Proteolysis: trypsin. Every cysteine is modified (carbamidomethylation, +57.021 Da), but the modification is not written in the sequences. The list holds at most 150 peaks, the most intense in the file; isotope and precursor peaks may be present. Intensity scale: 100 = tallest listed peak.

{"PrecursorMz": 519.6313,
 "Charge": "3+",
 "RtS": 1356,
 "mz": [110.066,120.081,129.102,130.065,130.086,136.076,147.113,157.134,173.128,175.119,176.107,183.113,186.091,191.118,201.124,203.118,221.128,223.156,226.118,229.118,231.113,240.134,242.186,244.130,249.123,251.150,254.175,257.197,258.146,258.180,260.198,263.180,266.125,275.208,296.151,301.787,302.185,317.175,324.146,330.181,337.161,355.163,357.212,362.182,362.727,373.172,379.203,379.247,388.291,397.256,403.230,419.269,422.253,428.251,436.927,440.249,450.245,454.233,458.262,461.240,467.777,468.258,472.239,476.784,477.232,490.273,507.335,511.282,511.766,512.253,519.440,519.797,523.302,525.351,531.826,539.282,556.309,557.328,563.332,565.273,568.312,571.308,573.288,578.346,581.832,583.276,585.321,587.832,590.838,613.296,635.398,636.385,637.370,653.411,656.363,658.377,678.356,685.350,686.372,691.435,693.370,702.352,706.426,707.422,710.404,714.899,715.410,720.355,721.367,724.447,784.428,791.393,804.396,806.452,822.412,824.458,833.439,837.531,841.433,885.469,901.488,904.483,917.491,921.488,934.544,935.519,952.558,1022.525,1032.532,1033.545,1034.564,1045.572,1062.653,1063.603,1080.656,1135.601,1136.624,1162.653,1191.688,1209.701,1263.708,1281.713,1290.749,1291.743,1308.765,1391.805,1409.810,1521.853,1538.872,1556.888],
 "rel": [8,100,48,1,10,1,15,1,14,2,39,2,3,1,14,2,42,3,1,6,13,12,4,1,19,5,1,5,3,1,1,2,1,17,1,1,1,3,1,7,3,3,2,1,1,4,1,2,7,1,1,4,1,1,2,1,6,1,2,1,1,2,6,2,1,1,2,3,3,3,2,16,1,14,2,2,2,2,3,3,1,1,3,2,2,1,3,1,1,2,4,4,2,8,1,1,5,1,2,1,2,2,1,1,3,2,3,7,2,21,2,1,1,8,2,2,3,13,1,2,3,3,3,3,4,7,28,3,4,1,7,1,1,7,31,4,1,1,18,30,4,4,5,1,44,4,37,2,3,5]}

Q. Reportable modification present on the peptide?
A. Negative.

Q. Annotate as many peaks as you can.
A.
147.113  y1 +K
275.208  y2 +K
388.291  y3 +I
525.351  y4 +H
263.180  y4^2
653.411  y5 +Q
724.447  y6 +A
362.727  y6^2
837.531  y7 +I
419.269  y7^2
952.558  y8 +D
476.784  y8^2
1080.656  y9 +K
1209.701  y10 +E
1308.765  y11 +V
436.927  y11^3
1409.810  y12 +T
249.123  b2 +FT
477.232  b4 +VE
720.355  b6 +KD
833.439  b7 +I
904.483  b8 +A
1032.532  b9 +Q
129.102  y1-18
130.086  y1-17
257.197  y2-18
258.180  y2-17
636.385  y5-17
707.422  y6-17
934.544  y8-18
467.777  y8-18^2
1062.653  y9-18
531.826  y9-18^2
1191.688  y10-18
1290.749  y11-18
1391.805  y12-18
231.113  b2-18
330.181  b3-18
702.352  b6-18
221.128  a2
1556.888  prec
173.128  int. TV-28
183.113  int. TV-18
201.124  int. TV
223.156  int. HI-28
229.118  int. VE
240.134  int. EK-18
242.186  int. IK
244.130  int. KD
251.150  int. HI
258.146  int. EK
266.125  int. QH
337.161  int. AQH
355.163  int. EKD-18
357.212  int. VEK
373.172  int. EKD
379.247  int. HIK
428.251  int. KDIA
450.245  int. IAQH
458.262  int. TVEK
472.239  int. VEKD
120.081  immonium F
1291.743  y11-18 M+1

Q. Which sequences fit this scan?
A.
1) FTVEKDIAQHIKK 99%